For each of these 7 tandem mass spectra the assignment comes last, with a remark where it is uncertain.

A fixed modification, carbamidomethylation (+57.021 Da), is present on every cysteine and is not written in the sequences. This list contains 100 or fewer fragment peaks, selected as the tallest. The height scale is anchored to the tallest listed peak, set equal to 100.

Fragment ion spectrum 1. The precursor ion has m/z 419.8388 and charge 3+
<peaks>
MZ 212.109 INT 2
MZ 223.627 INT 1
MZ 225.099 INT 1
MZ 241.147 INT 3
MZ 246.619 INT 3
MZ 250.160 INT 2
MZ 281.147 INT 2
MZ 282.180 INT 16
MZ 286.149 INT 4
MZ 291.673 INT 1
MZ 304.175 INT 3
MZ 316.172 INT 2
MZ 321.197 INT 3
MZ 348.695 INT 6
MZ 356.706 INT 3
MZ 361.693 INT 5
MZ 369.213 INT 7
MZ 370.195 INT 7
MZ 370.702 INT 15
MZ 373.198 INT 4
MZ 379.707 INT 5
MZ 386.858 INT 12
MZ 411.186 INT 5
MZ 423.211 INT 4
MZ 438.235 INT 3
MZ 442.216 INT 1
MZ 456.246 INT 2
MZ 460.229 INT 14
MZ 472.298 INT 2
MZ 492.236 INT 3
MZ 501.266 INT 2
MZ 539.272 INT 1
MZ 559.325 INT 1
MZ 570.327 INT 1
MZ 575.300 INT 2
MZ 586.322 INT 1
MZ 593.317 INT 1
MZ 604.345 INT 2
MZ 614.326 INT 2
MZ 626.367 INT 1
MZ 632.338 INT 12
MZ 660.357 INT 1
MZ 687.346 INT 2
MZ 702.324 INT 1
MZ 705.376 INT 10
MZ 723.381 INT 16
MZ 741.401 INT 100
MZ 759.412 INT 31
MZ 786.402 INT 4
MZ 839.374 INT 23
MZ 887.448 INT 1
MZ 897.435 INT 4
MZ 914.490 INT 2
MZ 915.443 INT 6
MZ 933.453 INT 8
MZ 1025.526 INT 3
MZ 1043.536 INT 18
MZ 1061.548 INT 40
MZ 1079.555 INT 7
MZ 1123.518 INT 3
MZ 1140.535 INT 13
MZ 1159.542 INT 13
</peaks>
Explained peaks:
212.109: b3++
246.619: b4-H3PO4++
286.149: b2
423.211: b3
492.236: b4-H3PO4
570.327: y5-H3PO4
Best candidate: REHS[+79.9663]PS[+79.9663]KEK
Estimated confidence: 0.80

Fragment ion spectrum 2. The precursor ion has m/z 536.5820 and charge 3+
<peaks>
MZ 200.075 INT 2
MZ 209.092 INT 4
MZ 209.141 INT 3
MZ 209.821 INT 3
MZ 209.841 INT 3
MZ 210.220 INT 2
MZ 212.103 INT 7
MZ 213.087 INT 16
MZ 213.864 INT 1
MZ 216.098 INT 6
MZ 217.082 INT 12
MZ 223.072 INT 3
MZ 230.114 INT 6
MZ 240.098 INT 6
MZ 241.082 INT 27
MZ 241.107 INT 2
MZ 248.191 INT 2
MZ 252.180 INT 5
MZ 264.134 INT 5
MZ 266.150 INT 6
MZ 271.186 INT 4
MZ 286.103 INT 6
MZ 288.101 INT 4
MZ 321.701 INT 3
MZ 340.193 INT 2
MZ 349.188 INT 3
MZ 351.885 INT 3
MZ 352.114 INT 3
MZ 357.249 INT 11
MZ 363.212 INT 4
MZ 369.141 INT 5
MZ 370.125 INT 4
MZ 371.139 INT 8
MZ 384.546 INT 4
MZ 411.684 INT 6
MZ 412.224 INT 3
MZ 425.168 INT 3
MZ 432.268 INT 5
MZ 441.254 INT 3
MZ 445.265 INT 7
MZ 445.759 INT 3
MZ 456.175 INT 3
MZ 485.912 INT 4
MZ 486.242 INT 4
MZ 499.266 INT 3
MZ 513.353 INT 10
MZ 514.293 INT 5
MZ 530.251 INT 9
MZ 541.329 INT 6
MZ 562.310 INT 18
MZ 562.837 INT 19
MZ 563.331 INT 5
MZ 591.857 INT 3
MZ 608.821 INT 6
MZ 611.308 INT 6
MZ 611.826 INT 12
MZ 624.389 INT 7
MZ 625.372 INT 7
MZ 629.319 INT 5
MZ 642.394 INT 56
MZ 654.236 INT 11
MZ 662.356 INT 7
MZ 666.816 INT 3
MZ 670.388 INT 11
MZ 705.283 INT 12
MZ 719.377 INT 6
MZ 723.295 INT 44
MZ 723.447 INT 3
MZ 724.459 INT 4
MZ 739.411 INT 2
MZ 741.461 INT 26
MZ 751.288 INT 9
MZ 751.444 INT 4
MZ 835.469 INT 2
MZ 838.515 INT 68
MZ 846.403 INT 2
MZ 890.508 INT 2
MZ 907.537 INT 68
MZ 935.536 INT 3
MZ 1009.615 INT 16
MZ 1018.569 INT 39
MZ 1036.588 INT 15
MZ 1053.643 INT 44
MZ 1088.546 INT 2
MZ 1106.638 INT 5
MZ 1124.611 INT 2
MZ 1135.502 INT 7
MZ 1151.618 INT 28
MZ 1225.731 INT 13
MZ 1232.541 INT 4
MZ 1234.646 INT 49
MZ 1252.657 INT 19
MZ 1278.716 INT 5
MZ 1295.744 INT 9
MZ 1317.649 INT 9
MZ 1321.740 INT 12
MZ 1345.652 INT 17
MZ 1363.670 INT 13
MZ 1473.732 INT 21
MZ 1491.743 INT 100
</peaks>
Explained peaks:
230.114: a2
240.098: b2-H2O
241.082: b2-NH3
321.701: y5++
357.249: y3
369.141: b3-H2O
370.125: b3-NH3
456.175: b4-H2O
513.353: y4
562.310: y10-H3PO4++
624.389: y5-H2O
625.372: y5-NH3
642.394: y5
666.816: y11-H2O++
723.447: y6-H2O
741.461: y6
838.515: y7
907.537: y8-H3PO4
1036.588: y9-H3PO4
1252.657: y11-H3PO4
Best candidate: QEESES[+79.9663]PVERPLK
Estimated confidence: 0.90
Could also be: QEES[+79.9663]ESPVERPLK [0.10]
Localization is not certain.
Mods: phosphorylation on S6
Protein match: SRSF protein kinase 1 (SRPK1, Q96SB4)
Stretches of unproven order: Q1-S6, P11-K13

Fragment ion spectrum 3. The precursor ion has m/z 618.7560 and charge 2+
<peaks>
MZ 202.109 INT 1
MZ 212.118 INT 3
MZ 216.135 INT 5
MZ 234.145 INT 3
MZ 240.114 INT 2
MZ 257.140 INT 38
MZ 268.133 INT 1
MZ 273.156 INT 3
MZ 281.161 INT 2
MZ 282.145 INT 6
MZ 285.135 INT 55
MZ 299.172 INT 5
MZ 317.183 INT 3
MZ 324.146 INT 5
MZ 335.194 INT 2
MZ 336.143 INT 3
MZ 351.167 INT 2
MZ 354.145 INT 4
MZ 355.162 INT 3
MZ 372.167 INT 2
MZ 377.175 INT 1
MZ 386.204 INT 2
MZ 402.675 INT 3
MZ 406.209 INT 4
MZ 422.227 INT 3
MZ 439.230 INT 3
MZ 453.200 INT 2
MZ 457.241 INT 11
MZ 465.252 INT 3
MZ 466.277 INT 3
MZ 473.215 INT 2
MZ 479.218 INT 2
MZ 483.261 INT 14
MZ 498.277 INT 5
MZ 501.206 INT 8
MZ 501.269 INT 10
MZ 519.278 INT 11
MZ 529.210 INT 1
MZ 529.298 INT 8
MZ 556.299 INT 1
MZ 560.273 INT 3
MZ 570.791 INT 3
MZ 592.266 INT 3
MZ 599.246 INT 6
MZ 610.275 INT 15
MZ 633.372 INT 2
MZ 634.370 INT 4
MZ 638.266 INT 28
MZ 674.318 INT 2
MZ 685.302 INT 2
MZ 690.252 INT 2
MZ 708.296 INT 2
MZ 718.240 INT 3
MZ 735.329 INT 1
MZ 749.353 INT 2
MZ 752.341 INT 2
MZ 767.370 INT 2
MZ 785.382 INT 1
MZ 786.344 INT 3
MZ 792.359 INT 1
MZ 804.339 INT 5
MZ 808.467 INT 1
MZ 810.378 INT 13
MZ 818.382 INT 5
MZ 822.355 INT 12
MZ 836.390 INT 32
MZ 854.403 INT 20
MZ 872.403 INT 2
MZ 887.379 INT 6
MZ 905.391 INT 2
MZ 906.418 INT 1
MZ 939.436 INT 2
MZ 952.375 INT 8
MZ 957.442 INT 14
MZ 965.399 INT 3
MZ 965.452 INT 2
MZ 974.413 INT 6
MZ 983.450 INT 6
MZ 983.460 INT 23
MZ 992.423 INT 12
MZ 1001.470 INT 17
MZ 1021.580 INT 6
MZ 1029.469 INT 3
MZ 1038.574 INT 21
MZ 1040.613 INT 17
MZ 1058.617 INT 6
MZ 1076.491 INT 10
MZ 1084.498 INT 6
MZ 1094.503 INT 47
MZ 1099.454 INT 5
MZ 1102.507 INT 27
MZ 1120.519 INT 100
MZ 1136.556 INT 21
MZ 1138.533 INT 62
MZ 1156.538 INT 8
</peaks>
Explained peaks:
216.135: y2-H2O
234.145: y2
257.140: a2
285.135: b2
317.183: y3-H2O
335.194: y3
372.167: b3
402.675: b7-H3PO4++
453.200: b8-H3PO4++
473.215: a4
501.206: b4
501.269: y5-H3PO4
599.246: y5
610.275: a5
638.266: b5
735.329: b6
767.370: y7-H3PO4
804.339: b7-H3PO4
854.403: y8-H3PO4
905.391: b8-H3PO4
952.375: y8
992.423: b9-H3PO4
1001.470: y9-H3PO4
1099.454: y9
Best candidate: HFSEHPS[+79.9663]TSK
Estimated confidence: 0.70
Could also be: HFSEHPST[+79.9663]SK [0.25]
Localization is not certain.
Protein match: 17S U2 SnRNP complex component HTATSF1 (HTATSF1, O43719)

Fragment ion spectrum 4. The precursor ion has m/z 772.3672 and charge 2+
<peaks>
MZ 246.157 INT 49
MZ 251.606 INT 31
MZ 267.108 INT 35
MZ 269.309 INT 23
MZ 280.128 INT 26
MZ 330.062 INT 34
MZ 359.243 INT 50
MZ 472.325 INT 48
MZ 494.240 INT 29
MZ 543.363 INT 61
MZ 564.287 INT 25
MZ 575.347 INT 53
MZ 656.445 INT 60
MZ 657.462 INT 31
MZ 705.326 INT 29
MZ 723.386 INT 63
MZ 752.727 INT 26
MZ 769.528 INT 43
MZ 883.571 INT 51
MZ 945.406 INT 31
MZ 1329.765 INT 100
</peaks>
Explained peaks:
246.157: y2
359.243: y3
472.325: y4
543.363: y5
656.445: y6
723.386: precursor-H3PO4++
769.528: y7
883.571: y8
Best candidate: T[+79.9663]PS[+79.9663]SQNLLALLAR
Estimated confidence: 0.50
Could also be: T[+79.9663]PSS[+79.9663]QNLLALLAR [0.35]; TPS[+79.9663]S[+79.9663]QNLLALLAR [0.10]
Localization is not certain.
Protein match: Serine/threonine-protein kinase ULK1 (ULK1, O75385)

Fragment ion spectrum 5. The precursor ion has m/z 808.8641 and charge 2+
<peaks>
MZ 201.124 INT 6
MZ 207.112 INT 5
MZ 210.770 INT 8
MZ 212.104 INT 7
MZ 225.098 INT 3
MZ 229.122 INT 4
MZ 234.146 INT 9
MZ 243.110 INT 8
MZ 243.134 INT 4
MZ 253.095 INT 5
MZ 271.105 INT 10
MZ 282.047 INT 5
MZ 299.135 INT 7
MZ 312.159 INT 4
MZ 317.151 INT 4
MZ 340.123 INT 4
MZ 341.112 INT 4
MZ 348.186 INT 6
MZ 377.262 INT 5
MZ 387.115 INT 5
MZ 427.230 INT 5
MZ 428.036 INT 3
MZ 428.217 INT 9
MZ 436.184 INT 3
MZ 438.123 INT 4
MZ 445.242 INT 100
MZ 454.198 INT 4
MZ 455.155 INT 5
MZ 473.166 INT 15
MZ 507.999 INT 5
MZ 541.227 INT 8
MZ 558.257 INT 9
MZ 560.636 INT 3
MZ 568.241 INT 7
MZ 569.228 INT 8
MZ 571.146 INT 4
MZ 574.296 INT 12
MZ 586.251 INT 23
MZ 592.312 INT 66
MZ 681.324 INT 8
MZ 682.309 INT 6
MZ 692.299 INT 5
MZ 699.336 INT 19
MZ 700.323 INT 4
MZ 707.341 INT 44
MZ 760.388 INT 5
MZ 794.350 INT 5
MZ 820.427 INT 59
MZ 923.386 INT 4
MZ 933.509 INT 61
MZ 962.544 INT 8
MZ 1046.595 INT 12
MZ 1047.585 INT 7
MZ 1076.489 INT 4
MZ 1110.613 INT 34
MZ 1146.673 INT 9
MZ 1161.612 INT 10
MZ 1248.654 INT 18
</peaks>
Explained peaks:
201.124: int(DL-CO)
212.104: int(PN)
229.122: int(DL)
234.146: y2
271.105: b3-H3PO4
282.047: b2
299.135: int(PNS)
348.186: y3
427.230: y4-H2O
428.217: y4-NH3
445.242: y4
473.166: b5-H3PO4
571.146: b5
574.296: y5-H2O
586.251: b6-H3PO4
592.312: y5
699.336: b7-H3PO4
707.341: y6
820.427: y7
933.509: y8
1046.595: y9
1161.612: y10
1248.654: y11
Best candidate: NS[+79.9663]SSDLLLDFPNSK
Estimated confidence: 0.90
Could also be: NSS[+79.9663]SDLLLDFPNSK [0.10]
Localization is not certain.
Mods: phosphorylation on S2
Protein match: Deubiquitinase MYSM1 (MYSM1, Q5VVJ2)
Stretches of unproven order: N1-S2, S13-K14

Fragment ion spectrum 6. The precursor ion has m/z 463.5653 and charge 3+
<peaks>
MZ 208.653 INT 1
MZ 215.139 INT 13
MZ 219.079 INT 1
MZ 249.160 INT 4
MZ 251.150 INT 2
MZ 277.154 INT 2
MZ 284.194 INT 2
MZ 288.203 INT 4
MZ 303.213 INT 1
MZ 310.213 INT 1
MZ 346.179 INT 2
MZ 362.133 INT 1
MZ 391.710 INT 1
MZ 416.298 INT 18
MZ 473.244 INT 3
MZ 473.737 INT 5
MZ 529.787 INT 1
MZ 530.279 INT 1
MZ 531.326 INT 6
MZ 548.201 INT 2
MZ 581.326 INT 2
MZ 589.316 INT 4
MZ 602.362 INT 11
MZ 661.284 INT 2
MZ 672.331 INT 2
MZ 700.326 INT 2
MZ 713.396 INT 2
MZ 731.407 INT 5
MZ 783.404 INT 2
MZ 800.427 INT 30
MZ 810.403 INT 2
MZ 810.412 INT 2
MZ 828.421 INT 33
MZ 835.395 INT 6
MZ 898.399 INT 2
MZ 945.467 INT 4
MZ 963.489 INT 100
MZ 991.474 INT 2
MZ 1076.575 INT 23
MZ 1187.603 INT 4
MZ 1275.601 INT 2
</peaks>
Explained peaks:
208.653: y3++
215.139: b2
249.160: int(IY-CO)
277.154: int(IY)
303.213: y2
310.213: b3-H2O
416.298: y3
531.326: y4
589.316: y10-H3PO4++
602.362: y5
713.396: y6-H2O
731.407: y6
800.427: y7-H3PO4
898.399: y7
963.489: y8-H3PO4
1076.575: y9-H3PO4
1275.601: y10
Best candidate: LTIYS[+79.9663]EADLRK
Estimated confidence: 0.99
Mods: phosphorylation on S5
Protein match: Pericentriolar material 1 protein (PCM1, Q15154)
Stretches of unproven order: I3-Y4, R10-K11

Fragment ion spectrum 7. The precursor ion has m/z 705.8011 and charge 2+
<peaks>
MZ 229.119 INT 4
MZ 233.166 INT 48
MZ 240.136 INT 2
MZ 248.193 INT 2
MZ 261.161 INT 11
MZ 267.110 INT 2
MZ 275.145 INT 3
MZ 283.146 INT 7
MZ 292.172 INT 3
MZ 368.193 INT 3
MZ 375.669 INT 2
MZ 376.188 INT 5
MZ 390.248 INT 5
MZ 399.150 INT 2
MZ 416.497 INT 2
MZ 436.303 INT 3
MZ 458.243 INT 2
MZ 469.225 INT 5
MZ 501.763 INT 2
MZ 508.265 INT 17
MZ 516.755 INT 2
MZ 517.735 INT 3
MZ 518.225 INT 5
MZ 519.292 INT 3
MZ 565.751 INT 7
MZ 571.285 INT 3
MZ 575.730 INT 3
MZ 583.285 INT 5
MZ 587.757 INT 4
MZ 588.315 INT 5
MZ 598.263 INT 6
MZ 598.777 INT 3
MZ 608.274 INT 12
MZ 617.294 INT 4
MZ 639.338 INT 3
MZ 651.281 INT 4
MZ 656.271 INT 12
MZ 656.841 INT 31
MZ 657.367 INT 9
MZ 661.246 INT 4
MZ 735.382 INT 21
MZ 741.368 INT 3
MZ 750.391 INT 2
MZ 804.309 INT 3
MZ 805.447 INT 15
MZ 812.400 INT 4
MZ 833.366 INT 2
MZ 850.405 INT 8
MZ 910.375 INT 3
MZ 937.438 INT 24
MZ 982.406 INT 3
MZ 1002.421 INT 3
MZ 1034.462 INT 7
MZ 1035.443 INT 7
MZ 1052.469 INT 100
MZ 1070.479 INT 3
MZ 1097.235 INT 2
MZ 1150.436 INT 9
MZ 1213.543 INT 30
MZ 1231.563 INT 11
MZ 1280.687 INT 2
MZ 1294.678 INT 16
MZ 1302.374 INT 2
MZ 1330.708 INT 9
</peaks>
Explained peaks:
229.119: int(ID)
233.166: a2
261.161: b2
368.193: y6-H3PO4++
376.188: b3
390.248: y3
469.225: y8-H3PO4++
519.292: y4
575.730: y9++
583.285: y10-H3PO4++
588.315: y5-H3PO4
735.382: y6-H3PO4
833.366: y6
850.405: y7-H3PO4
937.438: y8-H3PO4
1052.469: y9-H3PO4
1150.436: y9
Best candidate: FIDSDFS[+79.9663]ESKR
Estimated confidence: 0.99
Mods: phosphorylation on S7
Protein match: Transcription factor Dp-2 (TFDP2, Q14188)
Stretches of unproven order: F1-I2, S4-D5, F6-S7, S9-R11

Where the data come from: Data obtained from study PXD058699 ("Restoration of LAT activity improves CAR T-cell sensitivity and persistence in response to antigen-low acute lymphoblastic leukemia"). The sample derives from Homo sapiens. The study asks why CD22BBz CAR T-cells respond poorly to antigen-low leukemia, using SILAC phosphoproteomics. CD22BBz CAR Jurkat cells were co-incubated for 15 minutes with NALM6 cells expressing wild-type or low CD22. Heavy and light CAR-Jurkat cells were mixed per replicate, with label-flip in two of four replicates. Enzyme: trypsin. Acquisition instrument: Q Exactive HF-X. These are deconvoluted peaks, so an ion of higher charge, the precursor included, can appear at its 1+ m/z.